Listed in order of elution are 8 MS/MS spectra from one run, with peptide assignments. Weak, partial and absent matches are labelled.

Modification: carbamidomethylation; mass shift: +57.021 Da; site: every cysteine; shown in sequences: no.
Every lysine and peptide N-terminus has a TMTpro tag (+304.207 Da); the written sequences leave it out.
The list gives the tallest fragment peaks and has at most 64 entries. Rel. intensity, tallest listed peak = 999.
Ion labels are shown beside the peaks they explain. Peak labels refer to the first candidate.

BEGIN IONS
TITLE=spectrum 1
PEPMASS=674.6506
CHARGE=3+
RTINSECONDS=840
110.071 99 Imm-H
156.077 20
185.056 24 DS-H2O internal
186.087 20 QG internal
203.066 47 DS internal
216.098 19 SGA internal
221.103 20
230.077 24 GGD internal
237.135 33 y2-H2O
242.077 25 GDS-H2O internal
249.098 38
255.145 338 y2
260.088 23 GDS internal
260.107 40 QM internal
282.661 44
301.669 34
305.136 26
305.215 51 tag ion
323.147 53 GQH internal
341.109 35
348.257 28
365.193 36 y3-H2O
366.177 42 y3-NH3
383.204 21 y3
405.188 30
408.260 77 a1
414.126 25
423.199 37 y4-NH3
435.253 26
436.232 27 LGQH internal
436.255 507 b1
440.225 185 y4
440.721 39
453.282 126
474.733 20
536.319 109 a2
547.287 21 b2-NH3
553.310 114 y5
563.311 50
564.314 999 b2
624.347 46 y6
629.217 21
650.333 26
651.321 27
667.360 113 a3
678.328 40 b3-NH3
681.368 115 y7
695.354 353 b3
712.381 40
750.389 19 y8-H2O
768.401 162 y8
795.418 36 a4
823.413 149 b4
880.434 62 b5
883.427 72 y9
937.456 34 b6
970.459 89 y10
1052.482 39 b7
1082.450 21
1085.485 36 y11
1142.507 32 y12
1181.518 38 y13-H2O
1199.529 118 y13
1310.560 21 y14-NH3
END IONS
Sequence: MQMQGGDSDSGALGQHV (near certain)
Modifications: only the fixed ones
Precursor error: +1.6 ppm
Explained intensity: 87%
Bond coverage: 15 of 16
Species: Mus musculus
Specificity: one end was not made by the enzyme

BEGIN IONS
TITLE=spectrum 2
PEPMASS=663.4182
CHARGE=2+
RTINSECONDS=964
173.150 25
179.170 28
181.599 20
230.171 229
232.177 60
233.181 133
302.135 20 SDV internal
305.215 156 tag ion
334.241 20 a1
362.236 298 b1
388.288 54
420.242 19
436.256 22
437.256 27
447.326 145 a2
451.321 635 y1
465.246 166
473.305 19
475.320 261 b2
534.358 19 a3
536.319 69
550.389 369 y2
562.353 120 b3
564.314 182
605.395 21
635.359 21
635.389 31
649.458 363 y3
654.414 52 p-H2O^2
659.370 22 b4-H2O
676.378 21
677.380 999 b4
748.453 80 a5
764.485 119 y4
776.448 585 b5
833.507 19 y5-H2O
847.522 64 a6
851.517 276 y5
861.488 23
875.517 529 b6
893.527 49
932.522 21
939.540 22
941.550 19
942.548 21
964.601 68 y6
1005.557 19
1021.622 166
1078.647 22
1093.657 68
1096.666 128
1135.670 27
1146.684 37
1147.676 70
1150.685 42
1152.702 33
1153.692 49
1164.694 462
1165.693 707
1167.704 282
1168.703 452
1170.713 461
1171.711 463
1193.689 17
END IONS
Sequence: GISDVVK (near certain)
Modifications: only the fixed ones
Precursor error: +0.5 ppm
Explained intensity: 52%
Bond coverage: 6 of 6
Species: Mus musculus
Specificity: one end was not made by the enzyme

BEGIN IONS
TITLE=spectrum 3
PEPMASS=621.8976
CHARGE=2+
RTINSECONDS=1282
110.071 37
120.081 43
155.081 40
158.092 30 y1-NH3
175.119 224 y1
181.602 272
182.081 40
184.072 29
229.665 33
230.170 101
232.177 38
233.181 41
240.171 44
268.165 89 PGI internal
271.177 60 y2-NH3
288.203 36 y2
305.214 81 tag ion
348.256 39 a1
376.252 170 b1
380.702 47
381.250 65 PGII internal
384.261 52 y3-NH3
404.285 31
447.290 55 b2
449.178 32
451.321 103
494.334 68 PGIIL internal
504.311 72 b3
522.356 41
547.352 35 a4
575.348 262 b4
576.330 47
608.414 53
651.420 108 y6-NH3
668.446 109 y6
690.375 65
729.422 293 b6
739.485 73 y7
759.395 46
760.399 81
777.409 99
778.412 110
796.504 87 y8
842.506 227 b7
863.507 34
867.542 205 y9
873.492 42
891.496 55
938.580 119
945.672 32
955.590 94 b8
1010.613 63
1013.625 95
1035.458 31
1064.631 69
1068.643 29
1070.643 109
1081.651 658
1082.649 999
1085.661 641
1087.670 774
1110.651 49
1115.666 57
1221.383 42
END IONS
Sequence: AAGAPGIILR (near certain)
Modifications: only the fixed ones
Precursor error: +2.1 ppm
Explained intensity: 32%
Bond coverage: 8 of 9
Species: Mus musculus
Specificity: one end was not made by the enzyme

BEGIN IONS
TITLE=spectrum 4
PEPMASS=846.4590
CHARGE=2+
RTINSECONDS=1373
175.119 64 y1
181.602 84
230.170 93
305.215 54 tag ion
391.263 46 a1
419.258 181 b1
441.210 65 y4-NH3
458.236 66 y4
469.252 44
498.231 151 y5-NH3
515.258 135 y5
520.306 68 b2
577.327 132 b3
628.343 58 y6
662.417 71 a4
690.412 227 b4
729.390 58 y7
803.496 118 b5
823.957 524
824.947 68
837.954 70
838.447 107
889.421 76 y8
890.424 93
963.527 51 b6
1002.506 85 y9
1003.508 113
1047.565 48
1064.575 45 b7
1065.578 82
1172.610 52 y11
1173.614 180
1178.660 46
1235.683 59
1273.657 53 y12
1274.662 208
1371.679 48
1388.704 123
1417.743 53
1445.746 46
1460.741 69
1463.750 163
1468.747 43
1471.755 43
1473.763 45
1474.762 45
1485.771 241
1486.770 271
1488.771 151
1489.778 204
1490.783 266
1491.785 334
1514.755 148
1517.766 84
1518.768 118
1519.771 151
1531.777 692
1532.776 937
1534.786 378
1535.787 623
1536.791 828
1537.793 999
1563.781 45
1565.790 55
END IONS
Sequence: NTGIICTIGPAS(+27.99)R (very likely)
Modifications: formylation on S12
Precursor error: +2.2 ppm
Explained intensity: 17%
Bond coverage: 10 of 12
Species: Mus musculus

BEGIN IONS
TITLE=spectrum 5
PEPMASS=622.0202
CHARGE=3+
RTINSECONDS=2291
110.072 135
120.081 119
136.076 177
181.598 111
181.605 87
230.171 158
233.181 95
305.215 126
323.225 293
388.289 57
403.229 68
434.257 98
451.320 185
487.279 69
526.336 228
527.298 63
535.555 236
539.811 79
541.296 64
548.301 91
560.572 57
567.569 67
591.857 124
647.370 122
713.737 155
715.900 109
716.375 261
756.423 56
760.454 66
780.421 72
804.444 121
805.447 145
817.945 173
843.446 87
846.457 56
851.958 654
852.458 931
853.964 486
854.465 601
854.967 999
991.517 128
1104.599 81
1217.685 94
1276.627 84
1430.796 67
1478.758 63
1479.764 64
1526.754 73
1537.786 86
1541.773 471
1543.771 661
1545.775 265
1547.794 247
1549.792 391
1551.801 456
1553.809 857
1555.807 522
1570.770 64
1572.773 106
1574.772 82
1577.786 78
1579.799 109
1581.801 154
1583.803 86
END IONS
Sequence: no peptide assigned

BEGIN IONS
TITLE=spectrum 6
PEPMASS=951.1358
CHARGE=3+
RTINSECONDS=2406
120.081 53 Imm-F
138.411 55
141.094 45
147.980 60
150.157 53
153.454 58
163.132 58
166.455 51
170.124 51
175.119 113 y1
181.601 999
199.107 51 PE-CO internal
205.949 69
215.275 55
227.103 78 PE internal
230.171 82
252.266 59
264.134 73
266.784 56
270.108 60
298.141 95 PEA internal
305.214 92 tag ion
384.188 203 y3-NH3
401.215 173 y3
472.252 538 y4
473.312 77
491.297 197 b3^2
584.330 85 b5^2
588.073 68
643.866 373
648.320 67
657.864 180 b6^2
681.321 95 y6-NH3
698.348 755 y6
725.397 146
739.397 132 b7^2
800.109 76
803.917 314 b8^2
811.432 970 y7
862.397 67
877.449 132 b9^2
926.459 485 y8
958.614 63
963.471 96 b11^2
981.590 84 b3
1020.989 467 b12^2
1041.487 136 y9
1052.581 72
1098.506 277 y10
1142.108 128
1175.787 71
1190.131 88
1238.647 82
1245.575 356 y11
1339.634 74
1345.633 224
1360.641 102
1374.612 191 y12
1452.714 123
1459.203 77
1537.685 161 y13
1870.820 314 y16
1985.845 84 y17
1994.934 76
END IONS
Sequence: KEDGT(+27.99)FYEFGDDIPEAPER (very likely)
Modifications: formylation on T5
Precursor error: +0.4 ppm
Explained intensity: 64%
Bond coverage: 14 of 18
Species: Mus musculus

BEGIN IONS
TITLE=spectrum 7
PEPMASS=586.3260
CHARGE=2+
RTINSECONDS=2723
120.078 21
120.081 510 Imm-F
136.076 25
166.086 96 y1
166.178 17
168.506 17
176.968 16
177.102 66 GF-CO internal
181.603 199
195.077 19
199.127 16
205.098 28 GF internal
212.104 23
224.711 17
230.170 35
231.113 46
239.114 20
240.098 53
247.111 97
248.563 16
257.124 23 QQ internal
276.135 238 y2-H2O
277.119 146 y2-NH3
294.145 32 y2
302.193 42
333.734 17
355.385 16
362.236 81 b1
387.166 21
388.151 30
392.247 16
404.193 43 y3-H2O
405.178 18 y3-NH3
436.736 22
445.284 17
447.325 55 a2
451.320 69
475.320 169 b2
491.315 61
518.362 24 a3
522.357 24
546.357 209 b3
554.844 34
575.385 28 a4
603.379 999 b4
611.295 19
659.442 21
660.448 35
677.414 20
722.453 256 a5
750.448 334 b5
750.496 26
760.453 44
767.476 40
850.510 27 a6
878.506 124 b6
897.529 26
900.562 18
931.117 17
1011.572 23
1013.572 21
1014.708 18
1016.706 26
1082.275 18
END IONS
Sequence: GLAGFQQF (near certain)
Modifications: only the fixed ones
Precursor error: +1.4 ppm
Explained intensity: 72%
Bond coverage: 7 of 7
Species: Mus musculus
Specificity: one end was not made by the enzyme

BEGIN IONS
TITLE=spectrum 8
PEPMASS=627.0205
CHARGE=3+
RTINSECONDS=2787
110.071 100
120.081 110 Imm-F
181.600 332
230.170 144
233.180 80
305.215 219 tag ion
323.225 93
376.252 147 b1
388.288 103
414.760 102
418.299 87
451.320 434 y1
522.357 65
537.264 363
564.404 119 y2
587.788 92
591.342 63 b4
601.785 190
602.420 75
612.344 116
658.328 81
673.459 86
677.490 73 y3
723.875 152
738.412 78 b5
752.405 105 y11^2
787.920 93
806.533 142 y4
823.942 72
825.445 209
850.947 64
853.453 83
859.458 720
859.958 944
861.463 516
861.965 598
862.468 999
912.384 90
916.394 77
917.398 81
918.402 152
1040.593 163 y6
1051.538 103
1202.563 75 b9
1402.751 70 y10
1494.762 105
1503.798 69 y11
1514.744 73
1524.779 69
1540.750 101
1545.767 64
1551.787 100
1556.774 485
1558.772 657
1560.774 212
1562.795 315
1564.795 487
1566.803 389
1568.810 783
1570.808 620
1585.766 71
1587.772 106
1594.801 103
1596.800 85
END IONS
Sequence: ATGGFTPDELLK with a sodium ion in place of a proton (+21.982 Da); the site is not settled (toss-up)

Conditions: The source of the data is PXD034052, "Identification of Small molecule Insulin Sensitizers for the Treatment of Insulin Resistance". This sample is of Mus musculus origin. Reduction, alkylation, SP3 cleanup, trypsin/Lys-C digestion, TMTpro-16plex labelling, pooling, basic pH reverse-phase fractionation (24 fractions, 12 analysed), stage-tip desalting, LC-MS/MS on Orbitrap Eclipse. Recorded for this sample: multiplex: pooled TMTpro-16plex channels of mixed experimental conditions. The peptides result from digestion with trypsin. Fragmentation was carried out by HCD, with Orbitrap Eclipse as the instrument.